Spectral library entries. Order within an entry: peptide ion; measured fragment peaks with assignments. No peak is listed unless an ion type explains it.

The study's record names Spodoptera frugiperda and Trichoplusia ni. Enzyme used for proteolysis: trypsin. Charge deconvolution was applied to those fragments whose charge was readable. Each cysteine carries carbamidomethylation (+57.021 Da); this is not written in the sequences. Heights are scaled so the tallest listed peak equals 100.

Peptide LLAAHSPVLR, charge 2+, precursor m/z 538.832
175.119 13 y1
199.180 30 a2
227.176 26 b2
298.213 13 b3
345.710 4 y6-H2O(2+)
478.315 4 a5
482.291 6 y9(2+)
484.325 31 y4
506.311 4 b5
571.357 62 y5
708.418 73 y6
779.452 28 y7
850.492 100 y8
1076.659 85 p
How sure: high

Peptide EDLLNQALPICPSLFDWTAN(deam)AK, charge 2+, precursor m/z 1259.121
218.150 4 y2
243.109 9 NQ internal
245.076 4 b2
314.146 13 NQA internal
333.178 9 y3
358.161 10 b3
371.176 10 PIC internal
560.271 4 PSLFD internal
691.345 9 y6
696.320 3 b6-NH3
766.380 5 b7-H2O
767.359 12 b7-NH3
784.384 12 b7
806.370 5 y7
953.445 9 y8
1250.608 27 y11
1410.635 10 y12
1620.774 100 y14
How sure: high